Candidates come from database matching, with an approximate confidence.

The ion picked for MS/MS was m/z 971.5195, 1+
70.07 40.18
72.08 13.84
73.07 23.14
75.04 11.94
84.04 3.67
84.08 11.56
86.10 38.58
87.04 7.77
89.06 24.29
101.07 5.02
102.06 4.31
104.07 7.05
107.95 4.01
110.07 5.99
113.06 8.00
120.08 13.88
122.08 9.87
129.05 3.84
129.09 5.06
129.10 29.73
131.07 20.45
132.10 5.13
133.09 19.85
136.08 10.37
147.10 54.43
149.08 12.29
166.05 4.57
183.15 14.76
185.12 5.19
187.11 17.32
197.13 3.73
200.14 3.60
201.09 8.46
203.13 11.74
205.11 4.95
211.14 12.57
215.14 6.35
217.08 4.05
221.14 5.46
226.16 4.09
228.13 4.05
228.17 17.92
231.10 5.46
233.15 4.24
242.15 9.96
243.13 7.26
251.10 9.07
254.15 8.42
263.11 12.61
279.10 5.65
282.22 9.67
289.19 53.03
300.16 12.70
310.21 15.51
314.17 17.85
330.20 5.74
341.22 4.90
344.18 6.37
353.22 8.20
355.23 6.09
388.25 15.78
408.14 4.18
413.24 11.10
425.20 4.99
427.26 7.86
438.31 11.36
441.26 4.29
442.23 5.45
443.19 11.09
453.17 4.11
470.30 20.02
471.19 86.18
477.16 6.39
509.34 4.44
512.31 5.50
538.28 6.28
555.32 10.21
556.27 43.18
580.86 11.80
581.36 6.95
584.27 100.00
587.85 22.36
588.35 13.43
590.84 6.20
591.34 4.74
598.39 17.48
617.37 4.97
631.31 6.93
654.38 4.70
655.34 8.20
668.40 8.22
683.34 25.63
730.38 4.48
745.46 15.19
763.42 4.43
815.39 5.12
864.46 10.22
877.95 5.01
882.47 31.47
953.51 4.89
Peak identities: 289.19 is y3, 388.25 is y4, 598.39 is y6, 745.46 is y7, 471.19 is b4, 584.27 is b5, 683.34 is b6, 882.47 is b8, 453.17 is b4-H2O, 864.46 is b8-H2O, 84.04 is a1, 443.19 is a4, 556.27 is a5, 655.34 is a6, 953.51 is p-H2O, 310.21 is PLV internal, 438.31 is PLVK internal, 509.34 is PLVKA internal, 70.07 is imm(P), 72.08 is imm(V), 84.08 is imm(K-NH3), 86.10 is imm(L/I), 101.07 is imm(Q), 120.08 is imm(F)
Proposed sequence: [-17.0265]-QDFPLVKAA
Certainty: 99%
Modified residues: cyclisation to pyroglutamate on the N-terminus | Precursor error: -0.2 ppm | Share of listed intensity explained: 45% | Backbone bonds with an ion: 6 of 8 | Protein: V-type proton ATPase subunit E 1 (ATP6V1E1, P36543) | Organism: Homo sapiens | Measured neutral mass: 970.512 Da

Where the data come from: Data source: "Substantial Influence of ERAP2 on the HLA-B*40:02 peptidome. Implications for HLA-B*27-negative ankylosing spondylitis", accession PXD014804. The biological source of the sample is Homo sapiens. Recorded for this sample: strain: HMy2.C1R transfected with HLA-B*40:02; material: B lymphoblastoid cells; extract: HLA class I-bound peptides (W6/32 immunoaffinity, acid elution). No enzymatic digestion preceded the measurement of these peptides. Precursors were fragmented using HCD; instrument: Q Exactive.